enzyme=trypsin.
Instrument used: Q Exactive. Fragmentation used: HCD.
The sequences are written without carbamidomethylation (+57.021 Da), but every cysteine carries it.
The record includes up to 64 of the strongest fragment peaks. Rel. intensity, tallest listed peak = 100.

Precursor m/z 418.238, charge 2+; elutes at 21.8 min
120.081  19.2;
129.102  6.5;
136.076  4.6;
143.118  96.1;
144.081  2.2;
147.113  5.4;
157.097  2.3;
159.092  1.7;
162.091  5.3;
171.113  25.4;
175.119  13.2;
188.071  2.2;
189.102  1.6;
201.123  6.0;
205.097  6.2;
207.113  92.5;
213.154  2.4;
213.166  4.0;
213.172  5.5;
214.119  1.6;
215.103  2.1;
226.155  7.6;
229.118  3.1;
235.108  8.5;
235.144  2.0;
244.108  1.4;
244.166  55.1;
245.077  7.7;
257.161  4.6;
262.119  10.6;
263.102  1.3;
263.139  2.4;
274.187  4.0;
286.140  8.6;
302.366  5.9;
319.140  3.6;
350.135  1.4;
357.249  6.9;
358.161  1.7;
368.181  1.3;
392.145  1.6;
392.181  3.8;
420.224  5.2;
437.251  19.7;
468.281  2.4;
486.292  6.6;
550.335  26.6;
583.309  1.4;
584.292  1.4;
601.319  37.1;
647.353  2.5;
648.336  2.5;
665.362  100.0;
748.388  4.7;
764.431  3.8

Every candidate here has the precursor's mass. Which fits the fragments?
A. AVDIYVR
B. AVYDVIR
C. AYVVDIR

Candidate A: AVDIYVR. In terms of matched b and y ions, the counts are 8 for A, 4 for B and 3 for C.

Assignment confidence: 99%
Assignments:
- y(1), 175.119
- y(2), 274.187
- y(3), 437.251
- y(4), 550.335
- y(5), 665.362
- y(6), 764.431
- b(2), 171.113
- b(3), 286.140
- y(2)-NH3, 257.161
- y(3)-NH3, 420.224
- y(5)-H2O, 647.353
- y(5)-NH3, 648.336
- a(2), 143.118
- int. DI-CO, 201.123
- int. VD, 215.103
- int. DI, 229.118
- int. YV-CO, 235.144
- int. YV, 263.139
- int. DIY, 392.181
- imm(Y), 136.076
Another precursor seems to contribute: SFDELPK [z=2] - y(1) 147.113, b(2) 235.108, y(2) 244.166, b(3) 350.135, y(3) 357.249, y(4) 486.292, y(5) 601.319, y(6) 748.388